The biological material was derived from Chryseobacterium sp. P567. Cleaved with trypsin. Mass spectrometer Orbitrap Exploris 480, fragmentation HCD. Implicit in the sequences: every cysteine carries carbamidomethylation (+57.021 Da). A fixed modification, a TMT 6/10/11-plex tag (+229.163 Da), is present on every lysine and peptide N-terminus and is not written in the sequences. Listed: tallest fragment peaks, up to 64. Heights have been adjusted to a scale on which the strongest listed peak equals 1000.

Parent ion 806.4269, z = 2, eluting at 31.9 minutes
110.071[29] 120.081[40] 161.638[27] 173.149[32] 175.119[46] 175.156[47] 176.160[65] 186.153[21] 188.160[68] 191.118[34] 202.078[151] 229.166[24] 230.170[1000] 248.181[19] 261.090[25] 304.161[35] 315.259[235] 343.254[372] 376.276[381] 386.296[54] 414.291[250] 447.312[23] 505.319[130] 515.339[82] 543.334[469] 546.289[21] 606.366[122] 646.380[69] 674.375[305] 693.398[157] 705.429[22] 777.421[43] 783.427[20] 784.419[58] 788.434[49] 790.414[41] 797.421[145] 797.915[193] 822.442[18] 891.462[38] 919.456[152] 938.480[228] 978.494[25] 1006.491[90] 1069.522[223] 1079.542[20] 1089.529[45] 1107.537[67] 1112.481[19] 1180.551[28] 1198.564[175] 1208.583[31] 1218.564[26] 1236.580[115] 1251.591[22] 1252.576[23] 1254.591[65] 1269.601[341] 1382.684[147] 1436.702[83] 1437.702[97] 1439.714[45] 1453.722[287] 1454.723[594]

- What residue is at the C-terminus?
  K, that is, lysine.

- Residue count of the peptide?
  Number of residues: 10.

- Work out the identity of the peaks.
  376.28  y1+
505.32  y2+
606.37  y3+
693.40  y4+
938.48  y6+
1069.52  y7+
1198.56  y8+
1269.60  y9+
343.25  b1+
414.29  b2+
543.33  b3+
674.38  b4+
919.46  b6+
1006.49  b7+
1107.54  b8+
1236.58  b9+
790.41  y5-NH3+
1180.55  y8-H2O+
1251.59  y9-H2O+
1252.58  y9-NH3+
1089.53  b8-H2O+
1218.56  b9-H2O+
315.26  a1+
386.30  a2+
515.34  a3+
646.38  a4+
891.46  a6+
978.49  a7+
1079.54  a8+
1208.58  a9+
797.42  precursor-H2O++
797.92  precursor-NH3++
261.09  internal EM
230.17  intact tag

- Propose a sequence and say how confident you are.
  * LAEMMNSTEK	near certain

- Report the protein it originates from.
  Arginase (EG352_13265, A0A1Z3W5K8, Chryseobacterium indologenes), residues 194 to 203; number of other genes with the same peptide: 4.

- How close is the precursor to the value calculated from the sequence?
  The error is -1.3 ppm, given a calculated m/z of 806.4280.

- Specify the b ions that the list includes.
  b1, b2, b3, b4, b6, b7, b8 and b9.

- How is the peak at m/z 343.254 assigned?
  m/z 343.254 represents b1+, namely the first residue (L), charge 1+.